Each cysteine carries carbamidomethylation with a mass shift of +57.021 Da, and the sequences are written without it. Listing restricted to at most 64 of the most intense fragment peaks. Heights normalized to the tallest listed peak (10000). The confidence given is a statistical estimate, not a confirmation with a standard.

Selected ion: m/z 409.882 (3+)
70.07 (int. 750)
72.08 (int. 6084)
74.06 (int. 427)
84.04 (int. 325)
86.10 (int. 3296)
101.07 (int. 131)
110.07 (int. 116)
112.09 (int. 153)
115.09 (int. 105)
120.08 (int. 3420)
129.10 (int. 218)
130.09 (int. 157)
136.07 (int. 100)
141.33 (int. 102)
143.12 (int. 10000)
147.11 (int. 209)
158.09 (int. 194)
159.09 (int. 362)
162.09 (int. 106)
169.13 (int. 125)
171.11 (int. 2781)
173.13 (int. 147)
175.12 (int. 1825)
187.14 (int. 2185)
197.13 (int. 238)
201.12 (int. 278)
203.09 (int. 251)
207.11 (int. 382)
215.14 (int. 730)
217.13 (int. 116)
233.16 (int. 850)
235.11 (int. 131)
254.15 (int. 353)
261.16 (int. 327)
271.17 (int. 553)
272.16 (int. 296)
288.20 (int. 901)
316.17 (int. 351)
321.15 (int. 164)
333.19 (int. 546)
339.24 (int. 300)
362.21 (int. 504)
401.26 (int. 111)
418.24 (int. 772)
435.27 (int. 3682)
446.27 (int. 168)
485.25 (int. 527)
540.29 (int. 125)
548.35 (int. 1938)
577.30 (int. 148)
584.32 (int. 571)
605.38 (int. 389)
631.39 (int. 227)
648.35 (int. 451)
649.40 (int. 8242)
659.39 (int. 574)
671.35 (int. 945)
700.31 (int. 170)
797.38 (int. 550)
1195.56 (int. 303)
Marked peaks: 175.12 is y1, 288.20 is y2, 540.29 is y4, 700.31 is y5, 797.38 is y6, 261.16 is b2, 158.09 is y1-17, 271.17 is y2-17, 233.16 is a2, 70.07 is imm. P, 86.10 is imm. L/I, 110.07 is imm. H, 112.09 is imm. R-17, 120.08 is imm. F
Interpretation: LFGIPCHDLR
How sure: high
Mods: only the fixed ones | Calculated mass: 1226.6230 Da | Explained intensity: 22% | Cleavages seen: 6 of 9 | Organism: Rattus norvegicus | Precursor neutral mass: 1226.624 Da
Likely co-fragmented peptide: AVTIFIR, 2+, precursor 410.26. Ions: 171.11 is b2, 272.16 is b3, 435.27 is y3, 548.35 is y4, 649.40 is y5

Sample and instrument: Source species: Rattus norvegicus. The study tests whether the 2-phenyloxazole compound PHOX15, which inhibits tau aggregation and the tau kinases GSK3β and Cdk5, changes protein levels and phosphorylation in neuronal cells. Neuronally differentiated rat PC12 cells were treated with PHOX15 or DMSO carrier and analysed by label-free proteomics and TiO2-enriched phosphoproteomics. The digesting enzyme was trypsin. The peptides were measured on Q Exactive.